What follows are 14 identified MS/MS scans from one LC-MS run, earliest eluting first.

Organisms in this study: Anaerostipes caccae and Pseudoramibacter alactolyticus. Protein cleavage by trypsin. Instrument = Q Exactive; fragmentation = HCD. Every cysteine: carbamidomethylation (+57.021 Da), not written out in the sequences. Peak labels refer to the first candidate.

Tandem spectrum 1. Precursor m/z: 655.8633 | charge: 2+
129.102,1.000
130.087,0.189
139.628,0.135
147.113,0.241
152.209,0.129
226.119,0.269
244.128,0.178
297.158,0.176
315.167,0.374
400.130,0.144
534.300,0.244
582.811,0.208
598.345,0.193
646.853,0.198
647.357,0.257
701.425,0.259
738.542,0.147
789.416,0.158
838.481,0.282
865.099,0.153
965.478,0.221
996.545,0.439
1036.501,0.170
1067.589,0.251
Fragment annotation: 147.113 y1, 701.425 y7, 838.481 y8, 996.545 y10, 1067.589 y11, 534.300 y11++, 598.345 y12++, 244.128 b2, 315.167 b3, 965.478 b10, 1036.501 b11, 582.811 b12++, 129.102 y1-H2O, 130.087 y1-NH3, 226.119 b2-H2O, 297.158 b3-H2O, 646.853 precursor-H2O++, 647.357 precursor-NH3++
Putative peptide: DKASAHVQAGAKK
Conf.: 0.99
PTMs: none | Molecular formula: C55H95N19O18 | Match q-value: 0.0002

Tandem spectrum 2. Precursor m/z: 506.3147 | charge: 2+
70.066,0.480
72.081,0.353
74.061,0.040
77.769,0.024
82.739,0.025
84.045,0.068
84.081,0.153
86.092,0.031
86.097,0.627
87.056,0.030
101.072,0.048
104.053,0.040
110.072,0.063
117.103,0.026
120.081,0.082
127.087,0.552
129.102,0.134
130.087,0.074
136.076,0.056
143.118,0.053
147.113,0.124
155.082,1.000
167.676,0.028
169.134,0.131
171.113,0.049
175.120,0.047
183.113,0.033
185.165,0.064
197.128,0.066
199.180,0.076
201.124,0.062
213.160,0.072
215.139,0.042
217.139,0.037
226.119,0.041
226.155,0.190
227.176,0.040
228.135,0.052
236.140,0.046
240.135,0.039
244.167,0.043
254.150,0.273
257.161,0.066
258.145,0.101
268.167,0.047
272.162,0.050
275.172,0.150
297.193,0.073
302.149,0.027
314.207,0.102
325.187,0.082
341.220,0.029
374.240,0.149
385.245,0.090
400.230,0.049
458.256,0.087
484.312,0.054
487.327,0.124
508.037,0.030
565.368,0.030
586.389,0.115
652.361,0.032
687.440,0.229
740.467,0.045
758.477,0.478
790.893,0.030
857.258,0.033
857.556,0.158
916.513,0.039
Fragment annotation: 147.113 y1, 275.172 y2, 374.240 y3, 487.327 y4, 586.389 y5, 687.440 y6, 758.477 y7, 155.082 b2, 254.150 b3, 325.187 b4, 129.102 y1-H2O, 130.087 y1-NH3, 257.161 y2-H2O, 258.145 y2-NH3, 740.467 y7-H2O, 236.140 b3-H2O, 127.087 a2, 226.155 a3, 297.193 a4, 143.118 int. VA-CO, 169.134 int. PV-CO, 171.113 int. VA, 183.113 int. TV-H2O, 185.165 int. VL-CO, 197.128 int. PV, 201.124 int. TV, 213.160 int. VL, 228.135 int. VQ, 268.167 int. PVA, 272.162 int. VAT, 314.207 int. TVL, 341.220 int. LVQ, 385.245 int. ATVL, 70.066 Imm-P, 72.081 Imm-V, 74.061 Imm-T, 84.045 Imm-Q-NH3, 84.081 Imm-K-NH3, 86.097 Imm-L/I, 101.072 Imm-Q
Putative peptide: GPVATVLVQK
Conf.: 0.99
PTMs: none | Molecular formula: C46H82N12O13 | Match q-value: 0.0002

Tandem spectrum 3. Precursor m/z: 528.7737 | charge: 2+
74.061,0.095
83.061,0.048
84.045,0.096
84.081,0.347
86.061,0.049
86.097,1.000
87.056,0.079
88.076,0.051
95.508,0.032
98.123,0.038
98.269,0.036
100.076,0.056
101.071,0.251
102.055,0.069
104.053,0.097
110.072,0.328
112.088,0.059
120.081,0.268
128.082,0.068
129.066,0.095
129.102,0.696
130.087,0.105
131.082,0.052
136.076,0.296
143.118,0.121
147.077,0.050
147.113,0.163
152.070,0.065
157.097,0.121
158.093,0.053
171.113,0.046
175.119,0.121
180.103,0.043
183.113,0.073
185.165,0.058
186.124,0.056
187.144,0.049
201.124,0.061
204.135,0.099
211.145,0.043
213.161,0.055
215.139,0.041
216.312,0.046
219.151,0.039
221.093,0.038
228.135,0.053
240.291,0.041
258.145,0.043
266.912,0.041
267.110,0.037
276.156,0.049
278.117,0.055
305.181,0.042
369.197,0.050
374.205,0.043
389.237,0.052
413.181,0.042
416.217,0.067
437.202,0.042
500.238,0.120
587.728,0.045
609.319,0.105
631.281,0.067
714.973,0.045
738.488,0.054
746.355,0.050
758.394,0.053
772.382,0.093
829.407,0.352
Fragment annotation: 147.113 y1, 276.156 y2, 389.237 y3, 609.319 y5, 772.382 y6, 829.407 y7, 129.066 b2, 228.135 b3, 129.102 y1-H2O, 130.087 y1-NH3, 258.145 y2-H2O, 101.071 a2, 84.045 Imm-E-H2O, 84.081 Imm-K-NH3, 86.097 Imm-L/I, 102.055 Imm-E, 136.076 Imm-Y
Putative peptide: GAVGYGYLEK
Conf.: 0.99
PTMs: none | Molecular formula: C49H73N11O15 | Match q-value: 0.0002

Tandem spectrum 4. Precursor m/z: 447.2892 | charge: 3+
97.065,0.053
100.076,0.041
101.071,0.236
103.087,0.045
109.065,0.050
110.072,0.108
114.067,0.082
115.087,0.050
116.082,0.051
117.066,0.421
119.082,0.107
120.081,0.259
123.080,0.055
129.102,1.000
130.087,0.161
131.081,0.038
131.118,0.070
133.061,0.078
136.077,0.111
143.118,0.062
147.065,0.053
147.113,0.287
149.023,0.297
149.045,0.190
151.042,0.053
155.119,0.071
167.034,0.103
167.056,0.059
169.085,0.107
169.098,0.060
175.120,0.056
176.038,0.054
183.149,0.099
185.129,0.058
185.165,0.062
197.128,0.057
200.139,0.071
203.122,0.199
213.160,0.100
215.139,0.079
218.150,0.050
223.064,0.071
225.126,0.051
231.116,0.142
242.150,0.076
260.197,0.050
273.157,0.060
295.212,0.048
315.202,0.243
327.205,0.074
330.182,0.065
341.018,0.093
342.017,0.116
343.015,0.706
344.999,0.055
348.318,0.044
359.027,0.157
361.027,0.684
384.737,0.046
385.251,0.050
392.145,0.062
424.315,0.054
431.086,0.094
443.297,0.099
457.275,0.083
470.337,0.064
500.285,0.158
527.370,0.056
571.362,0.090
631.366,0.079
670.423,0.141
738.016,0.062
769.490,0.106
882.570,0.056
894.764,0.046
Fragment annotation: 147.113 y1, 218.150 y2, 315.202 y3, 443.297 y4, 769.490 y7, 385.251 y7++, 882.570 y8, 571.362 b5, 670.423 b6, 129.102 y1-H2O, 130.087 y1-NH3, 200.139 y2-H2O, 327.205 b6-NH3++
Putative peptide: KVMVLVNLKPAK
Conf.: 0.90
PTMs: none | Molecular formula: C62H114N16O14S | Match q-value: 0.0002

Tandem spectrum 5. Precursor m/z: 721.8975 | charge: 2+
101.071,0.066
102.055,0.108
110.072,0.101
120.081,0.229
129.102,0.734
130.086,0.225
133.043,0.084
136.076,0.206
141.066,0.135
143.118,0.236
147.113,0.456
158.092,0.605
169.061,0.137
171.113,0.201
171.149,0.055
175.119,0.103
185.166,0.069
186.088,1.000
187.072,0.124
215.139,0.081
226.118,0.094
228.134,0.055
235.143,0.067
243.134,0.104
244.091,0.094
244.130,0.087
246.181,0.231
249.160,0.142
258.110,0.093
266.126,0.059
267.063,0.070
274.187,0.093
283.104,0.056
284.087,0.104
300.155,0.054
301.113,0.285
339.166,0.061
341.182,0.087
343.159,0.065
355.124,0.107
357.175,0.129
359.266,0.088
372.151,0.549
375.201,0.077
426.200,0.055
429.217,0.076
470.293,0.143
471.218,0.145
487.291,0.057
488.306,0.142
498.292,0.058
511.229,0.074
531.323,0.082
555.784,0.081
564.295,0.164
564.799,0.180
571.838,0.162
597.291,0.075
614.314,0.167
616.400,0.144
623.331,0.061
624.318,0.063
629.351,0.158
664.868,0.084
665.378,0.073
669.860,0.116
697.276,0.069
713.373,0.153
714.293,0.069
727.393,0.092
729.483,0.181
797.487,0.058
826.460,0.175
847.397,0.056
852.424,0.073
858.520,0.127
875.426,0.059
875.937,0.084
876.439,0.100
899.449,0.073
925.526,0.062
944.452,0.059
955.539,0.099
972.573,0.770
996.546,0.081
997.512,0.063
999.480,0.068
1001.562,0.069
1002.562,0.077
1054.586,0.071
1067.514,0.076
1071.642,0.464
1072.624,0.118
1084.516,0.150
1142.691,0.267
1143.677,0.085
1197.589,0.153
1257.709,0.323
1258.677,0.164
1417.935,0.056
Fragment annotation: 147.113 y1, 246.181 y2, 359.266 y3, 488.306 y4, 616.400 y5, 729.483 y6, 858.520 y7, 972.573 y8, 1071.642 y9, 1142.691 y10, 571.838 y10++, 1257.709 y11, 629.351 y11++, 664.868 y12++, 186.088 b2, 301.113 b3, 372.151 b4, 471.218 b5, 714.293 b7, 1084.516 b10, 1197.589 b11, 129.102 y1-H2O, 130.086 y1-NH3, 470.293 y4-H2O, 955.539 y8-NH3, 169.061 b2-NH3, 283.104 b3-H2O, 284.087 b3-NH3, 355.124 b4-NH3, 697.276 b7-NH3, 1067.514 b10-NH3, 158.092 a2, 713.373 precursor-NH3++, 143.118 int. AV-CO, 171.113 int. AV, 187.072 int. AD, 215.139 int. EI-CO, 243.134 int. EI, 244.091 int. NE, 258.110 int. ADA, 339.166 int. NEI-H2O, 343.159 int. VNE, 357.175 int. NEI, 102.055 Imm-E
Putative peptide: NADAVNEIKEIVK
Conf.: 0.99
PTMs: none | Molecular formula: C62H107N17O22 | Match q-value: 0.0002

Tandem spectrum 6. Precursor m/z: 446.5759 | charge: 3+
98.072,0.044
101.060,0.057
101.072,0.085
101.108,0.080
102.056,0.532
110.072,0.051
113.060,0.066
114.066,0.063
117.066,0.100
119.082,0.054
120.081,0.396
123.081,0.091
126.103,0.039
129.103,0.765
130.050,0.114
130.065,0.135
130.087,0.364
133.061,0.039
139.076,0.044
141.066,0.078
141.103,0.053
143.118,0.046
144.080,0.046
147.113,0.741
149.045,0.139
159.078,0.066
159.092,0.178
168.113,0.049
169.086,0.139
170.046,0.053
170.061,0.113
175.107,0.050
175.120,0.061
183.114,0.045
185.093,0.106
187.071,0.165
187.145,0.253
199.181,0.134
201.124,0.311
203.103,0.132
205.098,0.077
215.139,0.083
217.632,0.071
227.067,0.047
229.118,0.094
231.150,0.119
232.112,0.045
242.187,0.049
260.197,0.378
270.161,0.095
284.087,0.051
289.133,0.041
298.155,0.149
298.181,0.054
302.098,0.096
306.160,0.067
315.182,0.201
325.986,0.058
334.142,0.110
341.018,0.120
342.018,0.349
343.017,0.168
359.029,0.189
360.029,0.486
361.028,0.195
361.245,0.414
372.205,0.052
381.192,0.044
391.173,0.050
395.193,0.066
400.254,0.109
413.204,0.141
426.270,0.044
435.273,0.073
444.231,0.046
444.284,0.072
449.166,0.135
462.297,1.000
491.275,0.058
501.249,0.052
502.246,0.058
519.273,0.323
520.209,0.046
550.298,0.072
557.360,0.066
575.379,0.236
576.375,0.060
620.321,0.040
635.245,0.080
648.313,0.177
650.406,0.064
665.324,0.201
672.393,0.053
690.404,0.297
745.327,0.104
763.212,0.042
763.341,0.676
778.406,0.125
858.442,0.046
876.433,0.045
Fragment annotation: 147.113 y1, 260.197 y2, 361.245 y3, 462.297 y4, 575.379 y5, 690.404 y6, 315.182 b2, 519.273 b4, 648.313 b5, 763.341 b6, 876.433 b7, 129.103 y1-H2O, 130.087 y1-NH3, 242.187 y2-H2O, 444.284 y4-H2O, 557.360 y5-H2O, 672.393 y6-H2O, 298.155 b2-NH3, 502.246 b4-NH3, 745.327 b6-H2O, 101.108 a1, 491.275 a4, 620.321 a5, 159.078 int. GE-CO, 175.107 int. TT-CO, 185.093 int. TT-H2O, 187.071 int. GE, 187.145 int. LT-CO, 201.124 int. DL-CO, 203.103 int. TT, 205.098 int. FG, 215.139 int. LT, 229.118 int. DL, 284.087 int. GED-H2O, 302.098 int. GED, 334.142 int. FGE, 449.166 int. FGED, 102.056 Imm-E, 120.081 Imm-F, 159.092 Imm-W
Putative peptide: KWFGEDLTTIK
Conf.: 0.99
PTMs: none | Molecular formula: C63H96N14O18 | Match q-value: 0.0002

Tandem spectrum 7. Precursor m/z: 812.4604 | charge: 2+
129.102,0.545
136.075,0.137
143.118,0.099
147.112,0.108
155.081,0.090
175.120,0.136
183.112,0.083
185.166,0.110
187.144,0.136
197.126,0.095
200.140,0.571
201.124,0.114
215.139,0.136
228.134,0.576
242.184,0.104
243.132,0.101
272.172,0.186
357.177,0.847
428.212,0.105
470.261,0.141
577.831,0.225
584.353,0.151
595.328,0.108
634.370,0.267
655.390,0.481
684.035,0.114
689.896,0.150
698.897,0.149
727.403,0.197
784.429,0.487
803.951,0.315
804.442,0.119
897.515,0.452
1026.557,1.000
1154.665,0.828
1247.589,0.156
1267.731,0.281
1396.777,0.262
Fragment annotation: 175.120 y1, 272.172 y2, 584.353 y5, 655.390 y6, 784.429 y7, 897.515 y8, 1026.557 y9, 1154.665 y10, 577.831 y10++, 1267.731 y11, 634.370 y11++, 1396.777 y12, 698.897 y12++, 228.134 b2, 357.177 b3, 470.261 b4, 727.403 b6, 689.896 y12-H2O++, 200.140 a2, 803.951 precursor-NH3++, 215.139 int. IE-CO, 242.184 int. IK, 243.132 int. IE
Putative peptide: NIEIKELEAAQLPR
Conf.: 0.99
PTMs: none | Molecular formula: C71H122N20O23 | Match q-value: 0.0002

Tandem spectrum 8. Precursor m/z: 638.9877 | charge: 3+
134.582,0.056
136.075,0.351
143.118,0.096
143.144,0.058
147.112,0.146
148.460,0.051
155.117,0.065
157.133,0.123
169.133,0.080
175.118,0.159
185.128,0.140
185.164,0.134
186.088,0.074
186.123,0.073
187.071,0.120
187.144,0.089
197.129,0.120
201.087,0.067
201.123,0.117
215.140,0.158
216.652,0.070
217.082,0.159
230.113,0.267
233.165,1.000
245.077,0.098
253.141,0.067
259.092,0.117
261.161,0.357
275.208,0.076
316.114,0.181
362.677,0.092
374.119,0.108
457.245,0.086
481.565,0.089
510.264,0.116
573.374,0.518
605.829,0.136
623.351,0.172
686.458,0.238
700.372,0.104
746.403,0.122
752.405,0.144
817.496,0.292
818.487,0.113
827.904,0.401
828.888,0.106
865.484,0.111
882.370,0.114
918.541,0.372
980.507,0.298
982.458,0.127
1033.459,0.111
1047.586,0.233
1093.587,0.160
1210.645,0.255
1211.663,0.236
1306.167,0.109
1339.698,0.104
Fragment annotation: 147.112 y1, 275.208 y2, 573.374 y5, 686.458 y6, 817.496 y7, 918.541 y8, 1047.586 y9, 1210.645 y10, 605.829 y10++, 1339.698 y11, 827.904 y14++, 261.161 b2, 233.165 a2, 157.133 int. LA-CO, 185.128 int. LA, 186.088 int. GQ, 187.071 int. AD, 217.082 int. DE-CO, 245.077 int. DE, 259.092 int. EE, 316.114 int. ADE, 374.119 int. DEE, 136.075 Imm-Y
Putative peptide: FLADEEYETMIGQLKK
Conf.: 0.99
PTMs: none | Molecular formula: C86H135N19O28S | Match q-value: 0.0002

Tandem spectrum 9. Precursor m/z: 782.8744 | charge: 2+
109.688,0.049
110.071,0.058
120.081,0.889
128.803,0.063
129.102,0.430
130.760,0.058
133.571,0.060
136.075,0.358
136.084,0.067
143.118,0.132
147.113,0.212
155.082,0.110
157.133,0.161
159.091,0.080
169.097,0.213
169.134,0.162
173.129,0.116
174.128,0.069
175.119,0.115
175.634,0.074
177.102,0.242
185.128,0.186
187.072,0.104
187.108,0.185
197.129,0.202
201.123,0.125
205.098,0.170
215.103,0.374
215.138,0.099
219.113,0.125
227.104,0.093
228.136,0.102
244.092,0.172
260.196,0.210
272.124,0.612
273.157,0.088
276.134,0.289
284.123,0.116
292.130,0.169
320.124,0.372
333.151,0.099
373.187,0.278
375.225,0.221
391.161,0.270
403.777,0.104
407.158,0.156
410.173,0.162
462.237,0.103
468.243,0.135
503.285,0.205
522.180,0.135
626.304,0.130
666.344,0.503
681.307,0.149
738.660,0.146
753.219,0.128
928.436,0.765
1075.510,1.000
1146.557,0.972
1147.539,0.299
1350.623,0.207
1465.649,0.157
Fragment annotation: 147.113 y1, 260.196 y2, 375.225 y3, 503.285 y4, 666.344 y5, 928.436 y7, 1075.510 y8, 1146.557 y9, 1350.623 y11, 1465.649 y12, 215.103 b2, 272.124 b3, 129.102 y1-H2O, 187.108 a2, 177.102 int. GF-CO, 205.098 int. GF, 219.113 int. FA, 244.092 int. QD, 276.134 int. GFA, 292.130 int. YQ, 320.124 int. DGF, 391.161 int. DGFA, 407.158 int. DYQ, 410.173 int. FFD, 522.180 int. DYQD, 120.081 Imm-F, 136.075 Imm-Y
Putative peptide: VDGFAFFDYQDLK
Conf.: 0.99
PTMs: none | Molecular formula: C75H101N15O22 | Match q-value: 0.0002

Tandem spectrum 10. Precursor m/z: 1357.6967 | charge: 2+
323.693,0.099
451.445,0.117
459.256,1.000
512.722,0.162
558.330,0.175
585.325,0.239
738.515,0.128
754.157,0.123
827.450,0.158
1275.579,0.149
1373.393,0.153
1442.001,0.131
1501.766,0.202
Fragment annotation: 459.256 y4, 558.330 y5, 1275.579 y11, 1501.766 y13, 585.325 b6, 827.450 b8
Putative peptide: SALLEAIEADTVLLDECDVVVPTNK
Conf.: 0.90
PTMs: only the fixed ones | Molecular formula: C117H196N28O43S | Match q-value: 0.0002

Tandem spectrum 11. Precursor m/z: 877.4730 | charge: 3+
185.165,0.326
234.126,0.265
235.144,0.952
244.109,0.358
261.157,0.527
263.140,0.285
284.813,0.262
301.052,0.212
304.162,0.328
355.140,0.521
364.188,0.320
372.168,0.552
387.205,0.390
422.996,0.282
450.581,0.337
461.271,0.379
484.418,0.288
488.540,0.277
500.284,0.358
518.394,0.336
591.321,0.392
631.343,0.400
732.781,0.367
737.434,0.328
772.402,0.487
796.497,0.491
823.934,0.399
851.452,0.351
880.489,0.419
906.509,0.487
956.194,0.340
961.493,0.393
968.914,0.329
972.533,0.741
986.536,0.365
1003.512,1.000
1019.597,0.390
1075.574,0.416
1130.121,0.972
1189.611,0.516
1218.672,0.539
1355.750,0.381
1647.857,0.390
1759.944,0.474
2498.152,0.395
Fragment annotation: 261.157 y3, 461.271 y5, 906.509 y10, 1019.597 y11, 1218.672 y13, 1355.750 y14, 823.934 y17++, 1759.944 y18, 880.489 y18++, 972.533 y20++, 1130.121 y23++, 244.109 b2, 372.168 b3, 355.140 b3-NH3, 387.205 int. PFAA
Putative peptide: WGQPFAALLGAYHAQIGFGLASIGGK
Conf.: 0.90
PTMs: none | Molecular formula: C125H184N32O31 | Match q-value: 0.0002

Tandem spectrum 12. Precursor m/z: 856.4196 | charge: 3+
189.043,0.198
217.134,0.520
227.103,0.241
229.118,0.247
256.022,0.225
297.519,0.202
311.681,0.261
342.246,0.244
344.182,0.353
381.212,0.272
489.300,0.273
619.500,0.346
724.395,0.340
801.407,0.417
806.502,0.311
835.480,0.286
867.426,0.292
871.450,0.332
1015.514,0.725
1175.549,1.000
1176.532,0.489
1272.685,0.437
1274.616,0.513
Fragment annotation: 381.212 y3, 724.395 y6, 871.450 y7, 1015.514 y9, 1175.549 y10, 1274.616 y11, 801.407 b8, 229.118 int. EV, 344.182 int. LET
Putative peptide: TAGLETEVFTPFVCGSFTELFSK
Conf.: 0.90
PTMs: only the fixed ones | Molecular formula: C118H175N25O37S | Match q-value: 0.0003

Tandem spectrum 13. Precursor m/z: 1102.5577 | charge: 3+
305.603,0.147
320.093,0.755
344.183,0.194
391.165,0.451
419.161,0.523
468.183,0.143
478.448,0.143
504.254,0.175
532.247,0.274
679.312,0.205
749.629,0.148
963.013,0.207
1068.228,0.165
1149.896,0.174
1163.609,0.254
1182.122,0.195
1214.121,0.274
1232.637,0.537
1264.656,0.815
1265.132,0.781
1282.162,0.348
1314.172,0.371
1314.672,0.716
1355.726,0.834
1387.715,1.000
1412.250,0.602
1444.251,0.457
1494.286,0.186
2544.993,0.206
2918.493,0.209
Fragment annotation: 963.013 y16++, 1163.609 y20++, 1214.121 y21++, 1264.656 y22++, 1314.172 y23++, 1387.715 y24++, 1444.251 y25++, 320.093 b3, 419.161 b4, 532.247 b5, 679.312 b6, 1182.122 y21-CH4SO++, 1412.250 y25-CH4SO++, 391.165 a4, 504.254 a5, 1314.672 y23++ M+1
Putative peptide: GM(+15.99)DVIFVTTANTDEEARELLTLFGM(+15.99)PFKK
Conf.: 0.90
PTMs: oxidation on M2 and oxidation on M25 | Molecular formula: C147H233N35O47S2 | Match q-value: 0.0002

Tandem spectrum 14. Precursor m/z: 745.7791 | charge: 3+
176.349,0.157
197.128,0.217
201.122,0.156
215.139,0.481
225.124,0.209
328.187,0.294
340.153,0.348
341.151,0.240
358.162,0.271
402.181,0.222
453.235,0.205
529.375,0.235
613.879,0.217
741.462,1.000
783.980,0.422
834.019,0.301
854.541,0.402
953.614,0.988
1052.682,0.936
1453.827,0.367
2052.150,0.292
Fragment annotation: 529.375 y4, 741.462 y6, 854.541 y7, 953.614 y8, 1052.682 y9, 1453.827 y13, 783.980 y14++, 358.162 b3, 225.124 b2-H2O, 340.153 b3-H2O, 453.235 b4-H2O, 215.139 a2, 328.187 int. DLV, 402.181 int. LAGC
Putative peptide: EIDLVVLAGCLVVIPDKIIR
Conf.: 0.90
PTMs: only the fixed ones | Molecular formula: C102H179N25O28S | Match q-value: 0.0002